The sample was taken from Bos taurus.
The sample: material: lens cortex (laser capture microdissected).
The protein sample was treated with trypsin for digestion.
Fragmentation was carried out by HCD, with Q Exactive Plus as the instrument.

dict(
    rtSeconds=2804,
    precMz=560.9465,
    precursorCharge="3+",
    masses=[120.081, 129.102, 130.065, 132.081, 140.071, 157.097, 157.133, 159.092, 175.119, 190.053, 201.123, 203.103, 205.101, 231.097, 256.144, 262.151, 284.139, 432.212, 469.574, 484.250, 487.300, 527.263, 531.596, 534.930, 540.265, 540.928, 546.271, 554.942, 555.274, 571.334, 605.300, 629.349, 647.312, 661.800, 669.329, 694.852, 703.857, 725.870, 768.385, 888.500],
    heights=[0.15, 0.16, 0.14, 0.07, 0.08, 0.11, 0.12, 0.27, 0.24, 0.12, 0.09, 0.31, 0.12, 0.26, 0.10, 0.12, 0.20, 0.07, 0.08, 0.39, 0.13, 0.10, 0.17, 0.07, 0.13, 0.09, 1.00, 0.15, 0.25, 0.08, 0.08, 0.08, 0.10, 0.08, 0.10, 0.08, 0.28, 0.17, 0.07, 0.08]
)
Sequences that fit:
1) TELQAQTAALEQAIR with a calcium ion in place of two protons (+37.947 Da) (unlocalised) [weak]
Identified fragments: 175.119 = y1; 203.103 = a2; 231.097 = b2; 484.250 = y13^3; 487.300 = y4; 527.263 = y14^3; 554.942 = p-H2O^3; 555.274 = p-NH3^3; 605.300 = y11^2; 669.329 = y12^2; 725.870 = y13^2